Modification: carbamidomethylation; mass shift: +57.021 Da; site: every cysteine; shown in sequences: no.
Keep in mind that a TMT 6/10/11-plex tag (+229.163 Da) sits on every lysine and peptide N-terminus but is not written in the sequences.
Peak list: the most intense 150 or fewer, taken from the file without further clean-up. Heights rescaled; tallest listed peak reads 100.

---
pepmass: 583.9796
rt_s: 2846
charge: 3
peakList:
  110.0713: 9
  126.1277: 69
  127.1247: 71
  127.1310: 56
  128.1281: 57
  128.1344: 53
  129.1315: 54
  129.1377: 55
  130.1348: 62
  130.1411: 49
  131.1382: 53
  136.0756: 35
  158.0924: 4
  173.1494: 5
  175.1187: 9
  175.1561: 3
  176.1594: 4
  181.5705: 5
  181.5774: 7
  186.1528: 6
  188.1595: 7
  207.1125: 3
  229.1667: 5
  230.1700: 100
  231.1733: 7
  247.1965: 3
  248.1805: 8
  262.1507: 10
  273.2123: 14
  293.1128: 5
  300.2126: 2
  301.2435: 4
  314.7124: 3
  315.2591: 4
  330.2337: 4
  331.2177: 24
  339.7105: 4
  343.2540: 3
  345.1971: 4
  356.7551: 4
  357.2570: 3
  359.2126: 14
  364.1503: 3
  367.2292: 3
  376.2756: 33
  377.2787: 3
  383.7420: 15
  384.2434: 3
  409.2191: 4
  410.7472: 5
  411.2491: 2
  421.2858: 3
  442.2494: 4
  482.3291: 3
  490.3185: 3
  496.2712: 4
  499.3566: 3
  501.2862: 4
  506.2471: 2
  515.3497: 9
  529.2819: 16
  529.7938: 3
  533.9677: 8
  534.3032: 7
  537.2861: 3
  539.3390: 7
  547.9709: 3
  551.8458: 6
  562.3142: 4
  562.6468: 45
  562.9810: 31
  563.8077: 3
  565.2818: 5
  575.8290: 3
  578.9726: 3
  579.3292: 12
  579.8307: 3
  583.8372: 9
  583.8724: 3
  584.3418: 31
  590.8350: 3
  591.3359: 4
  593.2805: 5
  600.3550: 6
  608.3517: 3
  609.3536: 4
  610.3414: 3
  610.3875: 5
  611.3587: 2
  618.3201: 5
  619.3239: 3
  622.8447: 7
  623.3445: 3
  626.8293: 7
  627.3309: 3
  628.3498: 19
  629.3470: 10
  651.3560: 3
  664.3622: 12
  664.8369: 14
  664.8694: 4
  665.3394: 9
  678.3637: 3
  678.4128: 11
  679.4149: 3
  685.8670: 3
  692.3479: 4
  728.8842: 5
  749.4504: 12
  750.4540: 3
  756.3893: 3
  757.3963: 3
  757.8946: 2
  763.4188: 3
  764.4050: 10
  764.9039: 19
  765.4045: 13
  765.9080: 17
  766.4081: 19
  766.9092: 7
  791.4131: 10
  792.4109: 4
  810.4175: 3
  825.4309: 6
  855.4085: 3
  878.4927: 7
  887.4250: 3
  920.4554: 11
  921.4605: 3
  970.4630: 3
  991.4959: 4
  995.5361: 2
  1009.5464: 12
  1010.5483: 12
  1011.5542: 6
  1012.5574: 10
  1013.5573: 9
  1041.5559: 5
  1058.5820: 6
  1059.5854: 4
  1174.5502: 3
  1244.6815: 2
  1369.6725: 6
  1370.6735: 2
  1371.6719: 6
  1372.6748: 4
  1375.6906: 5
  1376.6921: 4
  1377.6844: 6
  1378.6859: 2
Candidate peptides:
- EM(+15.99)SVYEAYRK | 99%
Chemical formula: C72[13C]8H126N16[15N]2O23S | Monoisotopic mass: 1748.9173 Da | Precursor error: -0.2 ppm | Explained intensity: 65% | Protein's organism: Mus musculus | Order taken from the database: A7-R9
Assigned peaks: reporter 126.1277 | reporter 127.1247 | reporter 127.1310 | reporter 128.1281 | reporter 128.1344 | reporter 129.1315 | reporter 129.1377 | reporter 130.1348 | reporter 130.1411 | reporter 131.1382 | imm Y 136.0756 | whole tag 230.1700 | whole tag isotope 231.1733 | a1 331.2177 | y3-NH3++ 339.7105 | b1 359.2126 | int(YEA) 364.1503 | y1 376.2756 | y1 isotope 377.2787 | y4++ 383.7420 | y4++ isotope 384.2434 | b2-CH4SO 442.2494 | b2 506.2471 | y2-NH3 515.3497 | b3-CH4SO 529.2819 | y6++ 529.7938 | precursor-CH4SO+++ 562.6468 | precursor-CH4SO+++ isotope 562.9810 | a3 565.2818 | y7++ 579.3292 | y7++ isotope 579.8307 | b3 593.2805 | y8++ 622.8447 | y8++ isotope 623.3445 | b4-CH4SO 628.3498 | y3-NH3 678.4128 | y3-NH3 isotope 679.4149 | b4 692.3479 | y4-NH3 749.4504 | y4-NH3 isotope 750.4540 | b5-CH4SO 791.4131 | b5-CH4SO isotope 792.4109 | b5 855.4085 | y5-NH3 878.4927 | b6-CH4SO 920.4554 | b6-CH4SO isotope 921.4605 | b7-CH4SO 991.4959 | y6-NH3 1041.5559 | y6 1058.5820 | y6 isotope 1059.5854 | y8 1244.6815

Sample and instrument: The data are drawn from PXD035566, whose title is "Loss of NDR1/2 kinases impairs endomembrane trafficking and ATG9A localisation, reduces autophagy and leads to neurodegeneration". Taxon: Mus musculus. The sample: strain: C57BL/6J background; material: hippocampus; time: postnatal day 20; extract: total proteome (phospho-enrichment flow-through), high-pH reversed-phase fraction; tmt mix: 5 control and 5 Ndr1/2 double knockout hippocampi; fraction: high-pH fraction 4. Digestion enzyme: trypsin. Fragmentation by HCD; spectra measured on Orbitrap Eclipse.